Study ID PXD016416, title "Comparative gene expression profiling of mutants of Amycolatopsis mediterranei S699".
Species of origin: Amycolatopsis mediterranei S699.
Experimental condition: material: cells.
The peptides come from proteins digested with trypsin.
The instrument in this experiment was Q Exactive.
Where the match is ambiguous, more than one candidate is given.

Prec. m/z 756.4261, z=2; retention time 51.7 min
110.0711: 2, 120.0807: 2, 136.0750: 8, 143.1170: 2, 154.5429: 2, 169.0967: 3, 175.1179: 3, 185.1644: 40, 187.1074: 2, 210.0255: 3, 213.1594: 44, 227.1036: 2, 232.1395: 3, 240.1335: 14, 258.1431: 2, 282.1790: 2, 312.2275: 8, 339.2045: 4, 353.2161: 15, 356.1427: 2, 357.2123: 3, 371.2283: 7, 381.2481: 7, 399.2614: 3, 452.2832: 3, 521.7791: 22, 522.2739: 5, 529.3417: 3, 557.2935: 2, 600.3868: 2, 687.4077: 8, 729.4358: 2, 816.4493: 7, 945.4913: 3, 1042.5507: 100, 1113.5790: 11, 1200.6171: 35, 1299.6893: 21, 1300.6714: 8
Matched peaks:
y1 175.1179
y2 232.1395
y5 529.3417
y6 600.3868
y7 687.4077
y8 816.4493
y9 945.4913
y10 1042.5507
y10(2+) 521.7791
y11 1113.5790
y11(2+) 557.2935
y12 1200.6171
y13 1299.6893
b2 213.1594
b3 312.2275
b4 399.2614
b4-H2O 381.2481
b5-H2O 452.2832
a2 185.1644
internal AP 169.0967
internal VS 187.1074
internal PE 227.1036
internal VSA-H2O 240.1335
internal VSA 258.1431
internal PEE 356.1427
internal IVSA 371.2283
Sequence: VIVSAPEESAALLGR
Probability: 0.99
Modifications: none | Formula: C66H114N18O22 | Calculated mass: 1510.8355 Da | Intensity explained: 86% | Bond coverage: 11 of 14 | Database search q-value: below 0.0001 | Protein: Methyltransferase type 11 (RAM_44820, A0A9R0P6X0) | Residues: 161-175 | Measured neutral mass: 1510.838 Da